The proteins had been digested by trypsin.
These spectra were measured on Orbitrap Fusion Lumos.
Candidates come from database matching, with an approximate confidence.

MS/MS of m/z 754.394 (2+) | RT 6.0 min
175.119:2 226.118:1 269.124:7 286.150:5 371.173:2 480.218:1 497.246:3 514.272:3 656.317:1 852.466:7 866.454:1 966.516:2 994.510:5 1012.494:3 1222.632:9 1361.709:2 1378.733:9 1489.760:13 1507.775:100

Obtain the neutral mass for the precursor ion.
Multiplying (m/z − 1.00728) by 2 gives a neutral mass of 1506.773 Da.

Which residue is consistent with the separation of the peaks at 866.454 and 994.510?
The distance between the peaks is 128.056, which fits the residue mass of glutamine (Q), 128.059.

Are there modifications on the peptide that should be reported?
Yes. To report: carbamidomethylation on C5.

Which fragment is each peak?
y1 175.119 | y4 514.272 | y7 852.466 | y8 1012.494 | y10 1222.632 | y11 1378.733 | b2 286.150 | b5 656.317 | b7 866.454 | b8 994.510 | y4-NH3 497.246 | y11-NH3 1361.709 | b2-NH3 269.124 | a8 966.516 | parent 1507.775 | internal-PLC(+57.02) 371.173

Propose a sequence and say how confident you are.
ERPLC(+57.02)PLQPQNR
Estimated confidence: 99%